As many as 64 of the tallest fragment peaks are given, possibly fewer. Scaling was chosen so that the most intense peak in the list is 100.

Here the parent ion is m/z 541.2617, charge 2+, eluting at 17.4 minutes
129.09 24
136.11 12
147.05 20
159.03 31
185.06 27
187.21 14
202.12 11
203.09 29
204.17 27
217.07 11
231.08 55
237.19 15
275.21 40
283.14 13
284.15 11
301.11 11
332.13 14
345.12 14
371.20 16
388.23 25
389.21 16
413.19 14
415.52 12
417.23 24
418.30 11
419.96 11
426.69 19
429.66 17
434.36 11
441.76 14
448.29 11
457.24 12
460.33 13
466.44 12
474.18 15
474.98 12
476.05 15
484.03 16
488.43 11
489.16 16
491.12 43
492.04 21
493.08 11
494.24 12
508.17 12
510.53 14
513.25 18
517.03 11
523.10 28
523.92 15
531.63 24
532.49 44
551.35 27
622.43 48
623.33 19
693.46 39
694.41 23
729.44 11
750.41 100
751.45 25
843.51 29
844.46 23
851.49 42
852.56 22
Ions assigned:
* 750.41 = y8
* 231.08 = b2
* 622.43 = y6
* 532.49 = parent-H2O^2
* 851.49 = y9
* 275.21 = y3
* 693.46 = y7
* 203.09 = a2
* 204.17 = y2
* 551.35 = y5
* 388.23 = y4
* 751.45 = y8+i
* 129.09 = y1-H2O
* 852.56 = y9+i
* 147.05 = y1
* 623.33 = y6+i
* 513.25 = b6-H2O
* 389.21 = b4
* 371.20 = b4-H2O or y4-NH3
* 332.13 = b3
* 136.11 = imm. Y
Interpretation: DDTGAAYIAGK (prob. 99%)
Modifications: none
Calculated mass: 1080.5088 Da
Error: +0.1 ppm
Share of listed intensity explained: 49%
Protein match: Type 3a cellulose-binding domain protein (Ccel_1491, B8I218)
Residues: 210-220

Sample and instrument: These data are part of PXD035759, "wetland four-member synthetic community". Proteolytic enzyme: trypsin. Which instrument and fragmentation? LTQ Orbitrap Elite and HCD. MS2 resolution: low (0.5 m/z tolerance).